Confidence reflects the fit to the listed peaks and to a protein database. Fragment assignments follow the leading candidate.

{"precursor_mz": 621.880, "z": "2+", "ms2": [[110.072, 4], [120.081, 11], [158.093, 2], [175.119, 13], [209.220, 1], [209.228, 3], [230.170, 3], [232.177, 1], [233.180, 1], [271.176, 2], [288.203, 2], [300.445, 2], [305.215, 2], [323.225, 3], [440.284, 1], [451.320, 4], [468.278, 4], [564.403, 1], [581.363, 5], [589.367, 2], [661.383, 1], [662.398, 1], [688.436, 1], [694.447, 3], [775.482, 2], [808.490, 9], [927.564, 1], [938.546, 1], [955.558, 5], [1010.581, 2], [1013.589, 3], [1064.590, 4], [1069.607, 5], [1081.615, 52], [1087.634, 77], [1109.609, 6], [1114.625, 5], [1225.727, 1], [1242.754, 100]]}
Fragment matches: F immonium = 120.081; y_1-NH3 = 158.093; y_1 = 175.119; y_2-NH3 = 271.176; y_2 = 288.203; cleaved tag = 305.215; a_1 = 440.284; b_1 = 468.278; b_2 = 581.363; y_5 = 662.398; b_3 = 694.447; y_6 = 775.482; b_4 = 808.490; a_5 = 927.564; b_5 = 955.558; prec = 1242.754
Interpretation: [TMTpro]-YILNFLR
Est. probability: 99%
Modifications: a TMTpro tag on the N-terminus
Share of listed intensity explained: 47%
Order not fixed by the main ion series: none

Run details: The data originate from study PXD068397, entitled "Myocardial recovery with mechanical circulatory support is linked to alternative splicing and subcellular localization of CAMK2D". The biological material was derived from Homo sapiens. Peptides were produced with trypsin as the protease. Run on Q Exactive HF-X. Peaks come from MaxQuant's processed lists, in which most multiply charged fragments are given as 1+.